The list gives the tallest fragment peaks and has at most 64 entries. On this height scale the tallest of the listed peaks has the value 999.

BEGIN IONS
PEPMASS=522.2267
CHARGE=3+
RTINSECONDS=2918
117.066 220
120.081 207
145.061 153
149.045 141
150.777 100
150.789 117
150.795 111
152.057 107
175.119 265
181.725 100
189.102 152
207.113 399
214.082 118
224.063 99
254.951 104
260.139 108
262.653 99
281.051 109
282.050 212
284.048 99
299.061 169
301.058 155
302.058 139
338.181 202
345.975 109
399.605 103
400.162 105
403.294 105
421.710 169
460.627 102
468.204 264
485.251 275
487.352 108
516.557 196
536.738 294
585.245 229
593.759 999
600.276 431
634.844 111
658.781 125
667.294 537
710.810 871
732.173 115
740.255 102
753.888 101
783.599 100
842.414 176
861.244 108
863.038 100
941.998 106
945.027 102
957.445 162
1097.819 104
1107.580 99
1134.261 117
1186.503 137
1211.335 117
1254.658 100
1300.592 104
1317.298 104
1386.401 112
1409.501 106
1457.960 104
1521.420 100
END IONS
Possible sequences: {"GSSFNDDNKDFYR": 0.99}
Mods: none | Formula: C67H93N19O25 | Calculated monoisotopic mass: 1563.6590 Da | Precursor error: -0.5 ppm | Cleavages seen: 10 of 12 | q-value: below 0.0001 | Protein: peptidylprolyl isomerase (CHLRE_12g534700v5, A0A2K3D521) | Position in protein: 117-129 | Protein's organism: Chlamydomonas reinhardtii | Measured neutral mass: 1563.658 Da | Order taken from the database: G1-S2, N8-K9
Assigned peaks: 117.066 (a2), 120.081 (imm(F)), 145.061 (b2), 175.119 (y1), 214.082 (b3-H2O), 338.181 (y2), 421.710 (y6++), 485.251 (y3), 536.738 (y8++), 585.245 (y9-NH3++), 593.759 (y9++), 600.276 (y4), 658.781 (y10-NH3++), 667.294 (y10++), 710.810 (y11++), 842.414 (y6), 957.445 (y7), 1186.503 (y9)

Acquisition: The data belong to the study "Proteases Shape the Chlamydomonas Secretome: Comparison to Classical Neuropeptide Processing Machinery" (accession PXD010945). Biological source: Chlamydomonas reinhardtii. The peptides result from digestion with trypsin. Acquisition was done on Orbitrap Fusion.